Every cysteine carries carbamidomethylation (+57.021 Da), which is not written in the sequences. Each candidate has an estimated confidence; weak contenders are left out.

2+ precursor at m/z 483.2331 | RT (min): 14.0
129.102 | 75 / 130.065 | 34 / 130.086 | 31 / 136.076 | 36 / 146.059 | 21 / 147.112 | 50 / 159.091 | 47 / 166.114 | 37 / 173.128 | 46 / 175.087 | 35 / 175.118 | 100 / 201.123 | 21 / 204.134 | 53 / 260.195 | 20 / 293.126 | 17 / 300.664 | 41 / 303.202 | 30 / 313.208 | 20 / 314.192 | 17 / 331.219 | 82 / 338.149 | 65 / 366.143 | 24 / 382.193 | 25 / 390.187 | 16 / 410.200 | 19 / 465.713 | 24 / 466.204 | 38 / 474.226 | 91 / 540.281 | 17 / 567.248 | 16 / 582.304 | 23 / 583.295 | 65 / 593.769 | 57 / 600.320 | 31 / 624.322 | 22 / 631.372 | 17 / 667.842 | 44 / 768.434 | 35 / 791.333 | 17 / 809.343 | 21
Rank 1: W(ox)YGPDRR
Reliability: medium
Alternative assignments: none
Ion assignments:
y1	175.118
y2	331.219
y5	600.320
y5 2+	300.664
y6 2+	382.193
b2	366.143
y2-H2O	313.208
y2-NH3	314.192
y5-H2O	582.304
y5-NH3	583.295
a1	175.087
a2	338.149
precursor-H2O 2+	474.226
imm(Y)	136.076
imm(W)	159.091

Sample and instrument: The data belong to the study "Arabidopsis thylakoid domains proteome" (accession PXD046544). Species sampled: Arabidopsis thaliana. Experimental condition: strain: Col-0; genotype: wild type; material: thylakoid grana fraction. The digesting enzyme was trypsin. These are HCD spectra acquired on Q Exactive.